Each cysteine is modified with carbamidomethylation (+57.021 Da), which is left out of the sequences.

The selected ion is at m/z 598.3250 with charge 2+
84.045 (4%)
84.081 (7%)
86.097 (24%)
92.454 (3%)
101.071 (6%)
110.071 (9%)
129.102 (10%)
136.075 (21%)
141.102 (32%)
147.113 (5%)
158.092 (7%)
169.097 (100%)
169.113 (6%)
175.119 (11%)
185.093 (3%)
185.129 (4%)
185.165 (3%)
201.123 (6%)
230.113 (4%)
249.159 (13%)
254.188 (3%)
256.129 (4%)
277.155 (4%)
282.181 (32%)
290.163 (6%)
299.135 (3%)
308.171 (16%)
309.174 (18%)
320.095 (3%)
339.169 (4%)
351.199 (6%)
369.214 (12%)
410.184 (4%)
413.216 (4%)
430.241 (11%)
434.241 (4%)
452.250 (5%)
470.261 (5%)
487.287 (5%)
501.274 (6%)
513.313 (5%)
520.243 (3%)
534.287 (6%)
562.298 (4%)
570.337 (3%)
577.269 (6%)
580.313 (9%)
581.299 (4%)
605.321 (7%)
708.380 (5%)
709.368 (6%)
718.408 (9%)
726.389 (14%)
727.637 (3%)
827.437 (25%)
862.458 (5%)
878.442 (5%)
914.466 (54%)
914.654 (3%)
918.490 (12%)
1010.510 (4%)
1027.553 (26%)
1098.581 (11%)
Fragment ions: 175.119 y1 +R | 430.241 y4 +PAS | 501.274 y5 +A | 726.389 y7 +QP | 827.437 y8 +T | 914.466 y9 +S | 1027.553 y10 +L | 1098.581 y11 +A | 169.097 b2 +PA | 282.181 b3 +L | 369.214 b4 +S | 470.261 b5 +T | 158.092 y1-17 | 413.216 y4-17 | 708.380 y7-18 | 709.368 y7-17 | 351.199 b4-18 | 452.250 b5-18 | 580.313 b6-18 | 141.102 a2 | 254.188 a3 | 185.129 internal AL | 201.123 internal LS | 230.113 internal TQ | 256.129 internal PAS | 84.045 Q-17 immonium | 86.097 L/I immonium | 101.071 Q immonium
Rank 1: PALSTQPAPASR
Estimated confidence: 99%
Other possibilities: n/a
PTMs: none; Formula: C51H86N16O17; Error: -0.2 ppm; Explained intensity: 66%; Bonds covered: 8 of 11; Termini: one end was not made by the enzyme

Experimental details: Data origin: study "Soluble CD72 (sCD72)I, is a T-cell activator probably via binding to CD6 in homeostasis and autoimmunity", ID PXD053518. The sample was taken from Homo sapiens. Experimental condition: material: activated CD4+ T cells; clinical group: healthy; extract: anti-V5 immunoprecipitation, in-gel tryptic digest. Proteolysis was carried out with trypsin. Instrument = Q Exactive HF; fragmentation = HCD.